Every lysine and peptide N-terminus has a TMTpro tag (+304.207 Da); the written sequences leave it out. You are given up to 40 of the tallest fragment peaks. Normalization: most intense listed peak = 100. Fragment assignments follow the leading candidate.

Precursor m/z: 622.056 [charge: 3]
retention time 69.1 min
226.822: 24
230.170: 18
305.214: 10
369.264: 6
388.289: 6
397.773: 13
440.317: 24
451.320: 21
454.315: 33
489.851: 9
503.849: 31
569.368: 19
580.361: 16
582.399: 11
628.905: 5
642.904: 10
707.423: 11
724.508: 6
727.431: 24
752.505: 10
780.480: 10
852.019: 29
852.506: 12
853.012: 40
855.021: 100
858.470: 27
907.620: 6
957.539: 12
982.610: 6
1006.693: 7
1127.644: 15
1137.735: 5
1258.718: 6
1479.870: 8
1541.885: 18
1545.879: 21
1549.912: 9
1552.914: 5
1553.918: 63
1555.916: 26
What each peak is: 451.320 (y1), 580.361 (y2), 727.431 (y3), 858.470 (y4), 957.539 (y5), 1127.644 (y7), 369.264 (b1++), 397.773 (b2++), 907.620 (b3), 454.315 (b3++), 1006.693 (b4), 503.849 (b4++), 1137.735 (b5), 569.368 (b5++), 642.904 (b6++), 707.423 (b7++), 305.214 (whole tag)
Peptide call: KGIVMFEK
Match probability: 99%
Modifications: only the fixed ones
Calculated mass: 1863.1474 Da
Bonds covered: 7 of 7
Observed mass: 1863.146 Da

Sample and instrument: The digest was prepared with trypsin. The mass spectrometer was Orbitrap Fusion Lumos.